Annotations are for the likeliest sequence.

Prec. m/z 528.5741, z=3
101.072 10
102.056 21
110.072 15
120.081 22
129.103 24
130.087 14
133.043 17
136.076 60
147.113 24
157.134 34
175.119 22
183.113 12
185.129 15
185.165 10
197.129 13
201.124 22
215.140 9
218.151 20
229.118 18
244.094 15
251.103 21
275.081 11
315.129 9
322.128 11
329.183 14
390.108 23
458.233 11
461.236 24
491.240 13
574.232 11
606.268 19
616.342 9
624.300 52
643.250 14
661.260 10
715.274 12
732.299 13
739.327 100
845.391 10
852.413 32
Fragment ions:
147.113,y1
218.151,y2
461.236,y4
624.300,y5
739.327,y6
852.413,y7
185.129,b2
574.232,b5
661.260,b6
732.299,b7
845.391,b8
129.103,y1-H2O
130.087,y1-NH3
201.124,y2-NH3
329.183,y3-H2O
643.250,b6-H2O
715.274,b7-NH3
157.134,a2
229.118,int(LD)
244.094,int(NE)
275.081,int(C(cam)N)
315.129,int(NEA)
390.108,int(C(cam)ND)
102.056,immonium E
133.043,immonium C(cam)
136.076,immonium Y
Peptide matches:
- ALC(cam)NDSALDYNEAK, 0.99
Molecular formula: C65H102N18O26S; Calculated monoisotopic mass: 1582.6933 Da; Cleavages seen: 9 of 13; Observed mass: 1582.700 Da

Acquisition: Sample: Homo sapiens. The sample: material: colorectal tissue, microdissected cells (FFPE); clinical group: adenoma. Note that fragmentation was by HCD.